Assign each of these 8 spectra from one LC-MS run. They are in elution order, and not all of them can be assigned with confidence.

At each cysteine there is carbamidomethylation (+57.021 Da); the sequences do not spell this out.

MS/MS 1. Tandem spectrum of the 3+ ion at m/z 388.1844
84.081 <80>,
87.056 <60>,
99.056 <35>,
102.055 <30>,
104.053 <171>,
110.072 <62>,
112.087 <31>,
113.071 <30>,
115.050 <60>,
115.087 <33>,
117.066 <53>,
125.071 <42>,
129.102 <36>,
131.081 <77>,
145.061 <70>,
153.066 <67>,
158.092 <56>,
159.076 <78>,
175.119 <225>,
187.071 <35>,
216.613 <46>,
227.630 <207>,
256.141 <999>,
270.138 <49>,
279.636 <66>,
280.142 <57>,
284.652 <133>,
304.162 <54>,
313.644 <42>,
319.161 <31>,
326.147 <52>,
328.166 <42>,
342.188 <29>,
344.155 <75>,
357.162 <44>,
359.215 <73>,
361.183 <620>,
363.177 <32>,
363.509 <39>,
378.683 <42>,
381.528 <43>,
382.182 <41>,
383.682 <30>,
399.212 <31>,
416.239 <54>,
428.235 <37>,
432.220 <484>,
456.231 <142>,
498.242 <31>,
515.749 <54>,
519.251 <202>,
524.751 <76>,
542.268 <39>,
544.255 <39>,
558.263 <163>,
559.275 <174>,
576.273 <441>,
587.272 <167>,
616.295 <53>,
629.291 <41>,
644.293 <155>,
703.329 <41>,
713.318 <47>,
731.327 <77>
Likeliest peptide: GGGR[Methyl]GGMGSAGER, confident, 99%
Theoretical neutral mass: 1161.5309 Da | Precursor mass error: +0.4 ppm | Bonds covered: 10 of 12 | Stretches of unproven order: G3-R4
Identified fragments: 175.119 = y1; 304.162 = y2; 361.183 = y3; 432.220 = y4; 216.613 = y4(2+); 519.251 = y5; 576.273 = y6; 524.751 = y11(2+); 115.050 = b2; 342.188 = b4; 399.212 = b5; 456.231 = b6; 587.272 = b7; 644.293 = b8; 731.327 = b9; 158.092 = y1-NH3; 344.155 = y3-NH3; 558.263 = y6-H2O; 279.636 = y6-H2O(2+); 515.749 = y11-H2O(2+); 544.255 = y12-H2O(2+); 313.644 = b8-H2O(2+); 713.318 = b9-H2O; 357.162 = b9-H2O(2+); 87.056 = a2; 428.235 = a6; 559.275 = a7; 616.295 = a8; 703.329 = a9; 382.182 = precursor-H2O(3+); 117.066 = internal-GS-CO; 131.081 = internal-SA-CO; 145.061 = internal-GS; 159.076 = internal-SA; 187.071 = internal-GE; 102.055 = imm(E); 104.053 = imm(M); 112.087 = imm(R-NH3)

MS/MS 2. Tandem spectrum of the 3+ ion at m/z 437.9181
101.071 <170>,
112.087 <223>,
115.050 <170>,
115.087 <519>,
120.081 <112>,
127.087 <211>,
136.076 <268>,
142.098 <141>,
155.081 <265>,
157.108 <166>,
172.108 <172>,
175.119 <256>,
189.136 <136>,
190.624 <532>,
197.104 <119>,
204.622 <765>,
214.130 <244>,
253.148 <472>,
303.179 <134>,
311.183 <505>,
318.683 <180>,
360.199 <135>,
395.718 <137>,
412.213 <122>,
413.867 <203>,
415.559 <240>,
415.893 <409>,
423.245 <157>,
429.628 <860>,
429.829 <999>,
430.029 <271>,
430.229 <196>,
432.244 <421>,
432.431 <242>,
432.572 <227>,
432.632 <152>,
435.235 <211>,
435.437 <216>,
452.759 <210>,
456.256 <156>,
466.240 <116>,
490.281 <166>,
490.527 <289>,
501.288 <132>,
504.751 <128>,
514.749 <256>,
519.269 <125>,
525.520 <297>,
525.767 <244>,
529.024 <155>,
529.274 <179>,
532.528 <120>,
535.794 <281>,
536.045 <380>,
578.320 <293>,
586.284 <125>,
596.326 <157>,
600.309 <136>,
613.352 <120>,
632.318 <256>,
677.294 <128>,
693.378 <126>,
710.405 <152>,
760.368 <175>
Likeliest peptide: RGPPPPPPGRGGR[Methyl], likely, 65%; or RGPPPPPPGR[Methyl]GGR, unlikely, 30%
These differ only in where the modification sits.
Identified fragments (top candidate): 189.136 = y1; 303.179 = y3; 613.352 = y6; 710.405 = y7; 452.759 = y9(2+); 501.288 = y10(2+); 578.320 = y12(2+); 214.130 = b2; 311.183 = b3; 204.622 = b4(2+); 253.148 = b5(2+); 172.108 = y1-NH3; 596.326 = y6-NH3; 693.378 = y7-NH3; 395.718 = y8-NH3(2+); 197.104 = b2-NH3; 432.244 = precursor-NH3(3+); 112.087 = imm(R-NH3)

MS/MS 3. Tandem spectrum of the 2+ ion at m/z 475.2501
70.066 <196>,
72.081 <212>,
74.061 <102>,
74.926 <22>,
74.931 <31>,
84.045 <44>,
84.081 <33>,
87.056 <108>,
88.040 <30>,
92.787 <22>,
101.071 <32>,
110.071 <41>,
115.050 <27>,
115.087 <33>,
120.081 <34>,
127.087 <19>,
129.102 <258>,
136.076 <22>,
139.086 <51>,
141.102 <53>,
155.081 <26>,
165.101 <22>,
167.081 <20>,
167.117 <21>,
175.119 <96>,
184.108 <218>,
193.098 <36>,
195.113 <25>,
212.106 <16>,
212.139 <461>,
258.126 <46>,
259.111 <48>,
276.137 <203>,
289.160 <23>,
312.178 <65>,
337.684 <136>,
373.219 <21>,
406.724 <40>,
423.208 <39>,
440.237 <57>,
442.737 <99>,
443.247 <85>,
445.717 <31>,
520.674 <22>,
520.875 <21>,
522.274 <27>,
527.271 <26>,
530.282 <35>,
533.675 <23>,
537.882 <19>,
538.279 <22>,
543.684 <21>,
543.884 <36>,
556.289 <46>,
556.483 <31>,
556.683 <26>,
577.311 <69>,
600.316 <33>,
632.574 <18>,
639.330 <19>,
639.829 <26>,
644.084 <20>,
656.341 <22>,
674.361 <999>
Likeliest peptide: M[Oxidation]KPGFSPR[Methyl], likely, 75%; or another sequence or form, unlikely, 25%
Identified fragments: 373.219 = y3; 577.311 = y5; 289.160 = y5(2+); 674.361 = y6; 337.684 = y6(2+); 276.137 = b2; 212.139 = b2-CH4SO; 258.126 = b2-H2O; 259.111 = b2-NH3; 600.316 = b6-CH4SO; 443.247 = precursor-CH4SO(2+); 70.066 = imm(P); 84.081 = imm(K-NH3); 120.081 = imm(F)

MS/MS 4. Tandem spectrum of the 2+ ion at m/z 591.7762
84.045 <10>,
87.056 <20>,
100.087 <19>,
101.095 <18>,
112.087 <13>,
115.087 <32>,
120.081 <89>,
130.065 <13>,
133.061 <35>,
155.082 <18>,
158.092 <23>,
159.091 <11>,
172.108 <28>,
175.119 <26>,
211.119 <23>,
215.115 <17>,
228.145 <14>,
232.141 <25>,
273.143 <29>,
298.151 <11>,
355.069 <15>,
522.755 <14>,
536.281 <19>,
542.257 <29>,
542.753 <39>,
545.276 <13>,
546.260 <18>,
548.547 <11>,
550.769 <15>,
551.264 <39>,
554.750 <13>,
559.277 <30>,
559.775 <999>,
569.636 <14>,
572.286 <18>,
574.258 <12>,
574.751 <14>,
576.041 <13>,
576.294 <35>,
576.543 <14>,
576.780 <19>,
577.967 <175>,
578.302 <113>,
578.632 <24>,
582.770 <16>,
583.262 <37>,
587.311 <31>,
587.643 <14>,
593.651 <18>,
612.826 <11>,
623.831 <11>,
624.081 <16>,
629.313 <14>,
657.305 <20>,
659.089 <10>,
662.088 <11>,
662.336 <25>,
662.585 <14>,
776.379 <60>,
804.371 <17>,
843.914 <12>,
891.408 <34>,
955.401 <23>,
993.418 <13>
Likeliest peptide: GR[Methyl]GGGSGNFM[Oxidation]GR, probable, 90%
Theoretical neutral mass: 1181.5360 Da | Precursor mass error: +1.6 ppm | Bonds covered: 5 of 11 | Stretches of unproven order: G1-R2, G3-N8
Identified fragments: 175.119 = y1; 232.141 = y2; 955.401 = y10; 228.145 = b2; 657.305 = b8; 804.371 = b9; 158.092 = y1-NH3; 215.115 = y2-NH3; 891.408 = y10-CH4SO; 554.750 = y11-NH3(2+); 211.119 = b2-NH3; 629.313 = a8; 776.379 = a9; 559.775 = precursor-CH4SO(2+); 582.770 = precursor-H2O(2+); 583.262 = precursor-NH3(2+); 87.056 = imm(N); 112.087 = imm(R-NH3); 120.081 = imm(F)

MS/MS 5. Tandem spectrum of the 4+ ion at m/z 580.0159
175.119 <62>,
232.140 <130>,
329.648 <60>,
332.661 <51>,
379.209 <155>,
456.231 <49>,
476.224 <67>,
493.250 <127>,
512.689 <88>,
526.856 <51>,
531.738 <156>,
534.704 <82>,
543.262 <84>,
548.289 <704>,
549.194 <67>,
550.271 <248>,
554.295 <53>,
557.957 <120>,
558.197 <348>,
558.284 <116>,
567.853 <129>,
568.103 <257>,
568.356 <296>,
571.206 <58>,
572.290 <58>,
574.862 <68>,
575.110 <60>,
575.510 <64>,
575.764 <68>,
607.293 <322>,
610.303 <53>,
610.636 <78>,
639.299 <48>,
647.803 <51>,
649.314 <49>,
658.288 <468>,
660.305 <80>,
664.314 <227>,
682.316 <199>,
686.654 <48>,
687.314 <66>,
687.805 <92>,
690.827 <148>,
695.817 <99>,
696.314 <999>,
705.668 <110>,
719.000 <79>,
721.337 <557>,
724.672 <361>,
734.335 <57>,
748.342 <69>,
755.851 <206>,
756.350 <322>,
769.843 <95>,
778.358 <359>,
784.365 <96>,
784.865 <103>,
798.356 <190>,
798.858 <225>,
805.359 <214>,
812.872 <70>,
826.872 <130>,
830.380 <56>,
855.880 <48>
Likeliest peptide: GR[Methyl]GGGSGNFM[Oxidation]GRGGNFGGGGGNFGR, possible, 45%; or GRGGGSGNFM[Oxidation]GR[Methyl]GGNFGGGGGNFGR, possible, 40%
These differ only in where the modification sits.
Identified fragments (top candidate): 175.119 = y1; 232.140 = y2; 379.209 = y3; 493.250 = y4; 550.271 = y5; 607.293 = y6; 664.314 = y7; 332.661 = y7(2+); 721.337 = y8; 778.358 = y9; 543.262 = b7; 798.858 = b17(2+); 855.880 = b19(2+); 476.224 = y4-NH3; 639.299 = b8-H2O; 687.805 = b15-H2O(2+); 575.510 = precursor-H2O(4+); 575.764 = precursor-NH3(4+)

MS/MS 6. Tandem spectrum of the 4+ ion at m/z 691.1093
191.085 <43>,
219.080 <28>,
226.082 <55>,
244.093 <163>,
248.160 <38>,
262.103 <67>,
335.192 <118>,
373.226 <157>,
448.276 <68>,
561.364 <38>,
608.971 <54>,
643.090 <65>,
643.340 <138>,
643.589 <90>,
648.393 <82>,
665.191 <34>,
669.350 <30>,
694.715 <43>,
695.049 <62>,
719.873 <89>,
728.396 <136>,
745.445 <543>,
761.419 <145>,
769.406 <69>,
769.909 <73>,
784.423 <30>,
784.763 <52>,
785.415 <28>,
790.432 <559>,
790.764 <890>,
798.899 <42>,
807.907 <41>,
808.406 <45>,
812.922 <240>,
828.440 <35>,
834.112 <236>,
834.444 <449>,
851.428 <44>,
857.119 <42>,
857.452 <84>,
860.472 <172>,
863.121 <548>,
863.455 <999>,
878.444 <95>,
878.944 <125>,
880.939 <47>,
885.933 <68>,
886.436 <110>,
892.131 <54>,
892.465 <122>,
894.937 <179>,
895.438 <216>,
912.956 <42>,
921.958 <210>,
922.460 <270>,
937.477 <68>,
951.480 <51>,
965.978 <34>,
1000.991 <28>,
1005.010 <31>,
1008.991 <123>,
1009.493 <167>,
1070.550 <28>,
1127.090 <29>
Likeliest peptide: SSSMSVTGGR[Methyl]GGPRPVSSSIDPSLLSTK, possible, 50%; or SSSMSVTGGRGGPR[Methyl]PVSSSIDPSLLSTK, possible, 50%
These differ only in where the modification sits.
Identified fragments (top candidate): 248.160 = y2; 335.192 = y3; 448.276 = y4; 561.364 = y5; 648.393 = y6; 745.445 = y7; 373.226 = y7(2+); 860.472 = y8; 694.715 = y21(3+); 728.396 = y22(3+); 761.419 = y23(3+); 790.432 = y24(3+); 834.112 = y25(3+); 863.121 = y26(3+); 892.131 = y27(3+); 669.350 = y27(4+); 262.103 = b3; 807.907 = b17(2+); 851.428 = b18(2+); 894.937 = b19(2+); 951.480 = b20(2+); 1008.991 = b21(2+); 244.093 = b3-H2O; 798.899 = b17-H2O(2+); 885.933 = b19-H2O(2+); 191.085 = internal-SM-CO; 219.080 = internal-SM; 695.049 = y21(3+) 13C; 790.764 = y24(3+) 13C; 808.406 = b17(2+) 13C; 834.444 = y25(3+) 13C; 863.455 = y26(3+) 13C; 886.436 = b19-H2O(2+) 13C; 892.465 = y27(3+) 13C; 895.438 = b19(2+) 13C; 1009.493 = b21(2+) 13C

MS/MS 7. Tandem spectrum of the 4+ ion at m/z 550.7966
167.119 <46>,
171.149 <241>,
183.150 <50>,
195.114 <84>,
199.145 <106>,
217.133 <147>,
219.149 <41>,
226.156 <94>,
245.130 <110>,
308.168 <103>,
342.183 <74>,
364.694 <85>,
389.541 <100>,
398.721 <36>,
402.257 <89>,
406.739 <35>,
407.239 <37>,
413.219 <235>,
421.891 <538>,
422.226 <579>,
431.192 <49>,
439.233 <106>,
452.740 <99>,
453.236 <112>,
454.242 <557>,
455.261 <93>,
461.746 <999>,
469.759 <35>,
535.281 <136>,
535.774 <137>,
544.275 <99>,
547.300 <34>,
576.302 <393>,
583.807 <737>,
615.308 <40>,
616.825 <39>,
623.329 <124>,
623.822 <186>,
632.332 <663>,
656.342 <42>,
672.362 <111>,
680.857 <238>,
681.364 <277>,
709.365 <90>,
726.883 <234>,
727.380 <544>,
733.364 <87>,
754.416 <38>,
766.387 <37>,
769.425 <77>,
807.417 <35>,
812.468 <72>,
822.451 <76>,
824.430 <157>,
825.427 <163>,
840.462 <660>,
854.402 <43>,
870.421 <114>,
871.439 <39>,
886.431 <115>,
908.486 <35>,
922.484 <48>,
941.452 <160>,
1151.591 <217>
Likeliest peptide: APKPEGFLPPPFPPPGGDR[Methyl]GR, likely, 80%; or APKPEGFLPPPFPPPGGDRGR[Methyl], unlikely, 10%
These differ only in where the modification sits.
Identified fragments (top candidate): 402.257 = y3; 364.694 = y7(2+); 825.427 = y8; 413.219 = y8(2+); 922.484 = y9; 461.746 = y9(2+); 308.168 = y9(3+); 535.281 = y10(2+); 583.807 = y11(2+); 389.541 = y11(3+); 632.332 = y12(2+); 421.891 = y12(3+); 680.857 = y13(2+); 454.242 = y13(3+); 727.380 = b7; 840.462 = b8; 807.417 = y8-H2O; 452.740 = y9-H2O(2+); 453.236 = y9-NH3(2+); 623.329 = y12-H2O(2+); 623.822 = y12-NH3(2+); 709.365 = b7-H2O; 822.451 = b8-H2O; 812.468 = a8; 167.119 = internal-PP-CO; 195.114 = internal-PP; 217.133 = internal-PF-CO; 226.156 = internal-PK; 245.130 = internal-PF; 342.183 = internal-PPF; 431.192 = internal-PEGF; 439.233 = internal-PPPF; 544.275 = internal-PEGFL; 656.342 = internal-PKPEGF; 422.226 = y12(3+) 13C; 681.364 = y13(2+) 13C

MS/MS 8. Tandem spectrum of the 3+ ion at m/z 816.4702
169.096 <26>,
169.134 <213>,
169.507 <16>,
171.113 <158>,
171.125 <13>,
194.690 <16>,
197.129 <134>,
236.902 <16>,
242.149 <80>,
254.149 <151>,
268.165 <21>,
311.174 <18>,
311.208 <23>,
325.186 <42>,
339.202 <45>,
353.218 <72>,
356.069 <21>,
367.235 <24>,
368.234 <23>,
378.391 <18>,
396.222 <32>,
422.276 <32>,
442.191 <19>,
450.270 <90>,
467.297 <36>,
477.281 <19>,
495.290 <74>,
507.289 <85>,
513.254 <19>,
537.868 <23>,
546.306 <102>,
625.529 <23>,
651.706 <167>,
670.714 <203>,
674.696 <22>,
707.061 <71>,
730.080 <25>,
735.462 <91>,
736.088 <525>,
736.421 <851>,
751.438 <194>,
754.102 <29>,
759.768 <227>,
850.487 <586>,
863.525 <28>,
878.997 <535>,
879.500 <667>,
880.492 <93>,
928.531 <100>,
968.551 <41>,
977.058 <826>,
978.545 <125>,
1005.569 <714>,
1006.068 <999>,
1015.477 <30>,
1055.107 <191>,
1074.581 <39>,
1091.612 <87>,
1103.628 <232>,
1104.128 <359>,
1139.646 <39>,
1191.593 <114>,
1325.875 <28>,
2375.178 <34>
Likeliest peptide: VAAPVGPVGPTPTVLPMGAPVPR[Methyl]PR, probable, 90%; or VAAPVGPVGPTPTVLPMGAPVPRPR[Methyl], unlikely, 10%
These differ only in where the modification sits.
Theoretical neutral mass: 2446.3883 Da | Precursor mass error: +0.2 ppm | Bonds covered: 12 of 24 | Stretches of unproven order: V1-A2, P10-T11, P12-L15, P16-M17, G18-A19, P20-R25
Identified fragments (top candidate): 735.462 = y6; 368.234 = y6(2+); 863.525 = y8; 1091.612 = y10; 546.306 = y10(2+); 751.438 = y14(2+); 850.487 = y16(2+); 878.997 = y17(2+); 928.531 = y18(2+); 977.058 = y19(2+); 1005.569 = y20(2+); 1055.107 = y21(2+); 1103.628 = y22(2+); 736.088 = y22(3+); 759.768 = y23(3+); 171.113 = b2; 242.149 = b3; 339.202 = b4; 495.290 = b6; 1074.581 = y10-NH3; 968.551 = y19-NH3(2+); 477.281 = b6-H2O; 311.208 = a4; 467.297 = a6; 169.096 = internal-AP; 169.134 = internal-PV-CO; 197.129 = internal-PV; 254.149 = internal-PVG; 268.165 = internal-APV; 325.186 = internal-APVG; 353.218 = internal-VGPV; 450.270 = internal-PVGPV; 507.289 = internal-PVGPVG; 736.421 = y22(3+) 13C; 879.500 = y17(2+) 13C; 1006.068 = y20(2+) 13C; 1104.128 = y22(2+) 13C

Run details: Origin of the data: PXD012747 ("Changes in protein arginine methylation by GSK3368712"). The sample was sourced from Homo sapiens. The sample was digested using trypsin. MS/MS fragmentation: HCD.